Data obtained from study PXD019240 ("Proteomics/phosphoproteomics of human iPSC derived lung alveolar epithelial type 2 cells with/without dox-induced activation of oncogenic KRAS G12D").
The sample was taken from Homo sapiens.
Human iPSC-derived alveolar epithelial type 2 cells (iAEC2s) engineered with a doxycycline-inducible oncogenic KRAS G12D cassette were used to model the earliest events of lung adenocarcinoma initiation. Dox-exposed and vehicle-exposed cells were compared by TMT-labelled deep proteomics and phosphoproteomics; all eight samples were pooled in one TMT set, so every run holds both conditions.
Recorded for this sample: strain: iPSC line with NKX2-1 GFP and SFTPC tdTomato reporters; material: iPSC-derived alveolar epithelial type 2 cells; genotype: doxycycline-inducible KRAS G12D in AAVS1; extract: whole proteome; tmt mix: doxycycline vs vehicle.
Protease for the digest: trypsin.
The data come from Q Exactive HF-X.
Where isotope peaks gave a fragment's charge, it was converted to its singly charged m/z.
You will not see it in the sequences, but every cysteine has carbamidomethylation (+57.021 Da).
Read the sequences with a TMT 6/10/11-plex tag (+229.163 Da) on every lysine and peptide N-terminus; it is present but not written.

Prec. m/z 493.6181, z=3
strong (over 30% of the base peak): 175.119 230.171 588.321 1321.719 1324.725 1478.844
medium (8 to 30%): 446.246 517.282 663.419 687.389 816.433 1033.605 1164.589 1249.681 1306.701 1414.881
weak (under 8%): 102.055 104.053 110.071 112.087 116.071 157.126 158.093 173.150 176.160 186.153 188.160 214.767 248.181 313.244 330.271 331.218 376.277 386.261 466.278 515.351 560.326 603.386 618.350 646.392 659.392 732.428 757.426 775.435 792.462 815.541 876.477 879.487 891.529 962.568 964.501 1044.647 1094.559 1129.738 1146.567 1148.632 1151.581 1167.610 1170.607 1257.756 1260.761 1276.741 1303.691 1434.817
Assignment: TDAAVEMKR - confident, 99%
Modifications: only the fixed ones
Molecular formula: C57[13C]8H113N15[15N]2O19S
Explained intensity: 60%
Cleavages seen: 7 of 8
Source protein: Drebrin (DBN1, Q16643)
Peak annotations: 175.119 y1, 663.419 y3, 792.462 y4, 891.529 y5, 962.568 y6, 1033.605 y7, 1148.632 y8, 331.218 b1, 446.246 b2, 517.282 b3, 588.321 b4, 687.389 b5, 816.433 b6, 158.093 y1-NH3, 515.351 y2-NH3, 646.392 y3-NH3, 775.435 y4-NH3, 560.326 a4, 659.392 a5, 1478.844 parent, 618.350 internal-EMK, 102.055 imm. E, 104.053 imm. M, 112.087 imm. R-NH3, 230.171 tag ion